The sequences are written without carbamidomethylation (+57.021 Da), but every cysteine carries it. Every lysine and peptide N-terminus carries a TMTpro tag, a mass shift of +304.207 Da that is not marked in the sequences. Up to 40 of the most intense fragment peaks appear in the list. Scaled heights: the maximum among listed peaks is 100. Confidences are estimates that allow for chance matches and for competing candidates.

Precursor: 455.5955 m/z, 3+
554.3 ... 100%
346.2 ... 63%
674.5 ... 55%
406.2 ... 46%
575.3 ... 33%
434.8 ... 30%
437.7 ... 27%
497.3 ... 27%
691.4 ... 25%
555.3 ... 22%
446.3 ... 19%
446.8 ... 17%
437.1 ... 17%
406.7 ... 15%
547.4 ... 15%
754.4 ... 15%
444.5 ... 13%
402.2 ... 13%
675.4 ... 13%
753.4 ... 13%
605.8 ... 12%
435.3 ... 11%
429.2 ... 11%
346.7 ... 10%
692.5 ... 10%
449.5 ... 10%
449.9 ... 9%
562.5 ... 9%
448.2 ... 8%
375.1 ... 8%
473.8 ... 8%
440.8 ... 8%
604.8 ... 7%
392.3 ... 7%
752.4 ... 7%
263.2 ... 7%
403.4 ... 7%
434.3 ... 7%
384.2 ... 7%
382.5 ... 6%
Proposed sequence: GGGVVHGPQPR
Estimated probability: 99%
Formula: C53[13C]7H98N18[15N]2O16
Calculated monoisotopic mass: 1363.7645 Da
Precursor mass error: +0.1 ppm
Matched intensity: 61%
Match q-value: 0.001
From protein: Large ribosomal subunit protein uL4 (rplD, A0A291QEB1)
Residues: 86-96
Neutral mass: 1363.765 Da
Residues whose order the peaks leave open: G1-G2, G3-V4, P8-Q9, P10-R11
Fragment assignments: 554.3 is y5 | 346.2 is y6(2+) | 674.5 is b5 | 406.2 is b6(2+) | 575.3 is b4 | 434.8 is b7(2+) | 497.3 is y4 | 691.4 is y6 | 555.3 is y5 isotope | 547.4 is b9(2+) | 675.4 is b5 isotope | 692.5 is y6 isotope | 449.9 is precursor-H2O(3+) | 473.8 is y9(2+)

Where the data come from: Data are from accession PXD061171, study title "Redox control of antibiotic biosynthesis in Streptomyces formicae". Derived from Streptomyces formicae. Sample details: material: whole-cell biomass; medium: SFM agar; time: 5 days growth. Proteolytic enzyme: trypsin. Data were collected with CID fragmentation on Orbitrap Eclipse. Low-resolution MS/MS; allow 0.5 m/z on fragment masses.